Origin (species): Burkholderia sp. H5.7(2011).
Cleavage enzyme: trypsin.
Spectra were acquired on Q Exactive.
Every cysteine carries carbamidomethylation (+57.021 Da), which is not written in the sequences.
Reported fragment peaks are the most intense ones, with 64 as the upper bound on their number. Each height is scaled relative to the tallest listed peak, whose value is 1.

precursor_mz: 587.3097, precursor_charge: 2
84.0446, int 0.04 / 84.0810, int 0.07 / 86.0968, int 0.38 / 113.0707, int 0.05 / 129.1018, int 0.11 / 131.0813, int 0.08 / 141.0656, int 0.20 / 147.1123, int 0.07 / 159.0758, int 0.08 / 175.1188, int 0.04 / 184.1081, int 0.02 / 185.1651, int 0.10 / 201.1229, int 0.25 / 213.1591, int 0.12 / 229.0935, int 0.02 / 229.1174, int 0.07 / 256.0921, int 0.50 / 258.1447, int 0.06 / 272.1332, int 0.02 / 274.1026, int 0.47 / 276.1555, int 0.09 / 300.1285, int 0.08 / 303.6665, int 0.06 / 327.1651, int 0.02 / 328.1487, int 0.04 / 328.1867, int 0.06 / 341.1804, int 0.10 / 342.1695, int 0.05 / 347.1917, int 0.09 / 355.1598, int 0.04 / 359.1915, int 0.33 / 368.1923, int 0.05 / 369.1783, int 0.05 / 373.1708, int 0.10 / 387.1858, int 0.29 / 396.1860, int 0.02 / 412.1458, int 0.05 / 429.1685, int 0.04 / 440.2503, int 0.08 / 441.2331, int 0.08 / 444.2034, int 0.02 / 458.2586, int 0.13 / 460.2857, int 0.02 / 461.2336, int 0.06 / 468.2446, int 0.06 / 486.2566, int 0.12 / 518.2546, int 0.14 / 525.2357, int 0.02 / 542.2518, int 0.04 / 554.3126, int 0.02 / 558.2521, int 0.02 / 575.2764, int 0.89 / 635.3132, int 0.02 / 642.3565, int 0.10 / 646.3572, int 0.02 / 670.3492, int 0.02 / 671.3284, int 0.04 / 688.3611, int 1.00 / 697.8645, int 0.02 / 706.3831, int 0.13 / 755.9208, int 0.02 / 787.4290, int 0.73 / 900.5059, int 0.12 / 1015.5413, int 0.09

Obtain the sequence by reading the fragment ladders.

With a charge of 2+, the precursor at m/z 587.3097 amounts to 1172.605 Da as a neutral molecule.

y series (read from the C-terminus; start 19.018, water plus a proton):
y1 147.1123: +128.0945 = K
y2 276.1555: +129.0432 = E
y3 347.1917: +71.0362 = A
y4 461.2336: +114.0419 = N
y5 518.2546: +57.0210 = G
y6 575.2764: +57.0218 = G
y7 688.3611: +113.0847 = L/I
y8 787.4290: +99.0679 = V
y9 900.5059: +113.0769 = L/I
y10 1015.5413: +115.0354 = D
How far from the last y ion to MH+? 158.07 = a gap consistent with A + S, or G + T

b series, read from the N-terminus, starting from a proton (1.007):
b2 159.0758: +158.0685 = a gap consistent with A + S, or G + T
b3 274.1026: +115.0268 = D
b4 387.1858: +113.0832 = L/I
b5 486.2566: +99.0708 = V

These singly charged ions give only part of the sequence: [158.0685]DLVLGGNAEK. L stands for leucine or isoleucine, which have the same mass.

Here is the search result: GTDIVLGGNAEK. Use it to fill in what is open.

Gap 158.0685 -> GT (158.069)
The peptide's calculated mass is 1172.604 Da.

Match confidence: 99%
Interpreted peaks: 84.0446 Imm-E-H2O | 84.0810 Imm-K-NH3 | 86.0968 Imm-L/I | 129.1018 y1-H2O | 131.0813 a2 | 141.0656 b2-H2O | 147.1123 y1 | 159.0758 b2 | 185.1651 int IV-CO | 201.1229 int DI-CO | 213.1591 int IV | 229.0935 int GGN | 229.1174 int DI | 256.0921 b3-H2O | 258.1447 y2-H2O | 274.1026 b3 | 276.1555 y2 | 300.1285 int GGNA | 328.1867 int DIV | 347.1917 y3 | 359.1915 a4 | 369.1783 b4-H2O | 387.1858 b4 | 444.2034 y4-NH3 | 458.2586 a5 | 461.2336 y4 | 468.2446 b5-H2O | 486.2566 b5 | 518.2546 y5 | 558.2521 y6-NH3 | 575.2764 y6 | 670.3492 y7-H2O | 671.3284 y7-NH3 | 688.3611 y7 | 787.4290 y8 | 900.5059 y9 | 1015.5413 y10